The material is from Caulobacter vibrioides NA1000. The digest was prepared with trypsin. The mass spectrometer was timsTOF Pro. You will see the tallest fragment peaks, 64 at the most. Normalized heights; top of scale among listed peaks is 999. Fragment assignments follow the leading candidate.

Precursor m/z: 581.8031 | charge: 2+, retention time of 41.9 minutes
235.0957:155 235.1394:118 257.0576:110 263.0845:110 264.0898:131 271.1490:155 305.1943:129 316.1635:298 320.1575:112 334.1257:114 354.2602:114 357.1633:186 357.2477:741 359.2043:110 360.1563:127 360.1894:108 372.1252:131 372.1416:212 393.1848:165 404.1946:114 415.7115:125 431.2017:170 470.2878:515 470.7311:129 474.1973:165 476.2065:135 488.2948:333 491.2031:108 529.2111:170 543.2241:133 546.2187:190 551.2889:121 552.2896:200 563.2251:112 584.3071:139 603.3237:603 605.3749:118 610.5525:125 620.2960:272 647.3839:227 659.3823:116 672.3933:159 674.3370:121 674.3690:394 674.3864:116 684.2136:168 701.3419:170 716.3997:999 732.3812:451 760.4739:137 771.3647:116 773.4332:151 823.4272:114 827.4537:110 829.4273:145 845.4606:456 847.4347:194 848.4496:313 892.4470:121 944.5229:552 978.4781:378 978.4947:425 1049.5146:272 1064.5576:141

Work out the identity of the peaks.
y3	357.2477
y4	488.2948
y5	603.3237
y6	716.3997
y7	847.4347
y8	978.4781
y9	1049.5146
b3	316.1635
y7-H2O	829.4273
y7-NH3++	415.7115
int. AMM	334.1257
int. MLD	360.1563

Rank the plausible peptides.
IAMMLDMPLK (firm)

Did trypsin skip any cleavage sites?
Zero missed sites.

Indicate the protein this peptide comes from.
DNA-directed RNA polymerase subunit beta' (rpoC, Q9AAU1), residues 125 to 134.

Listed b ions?
b3.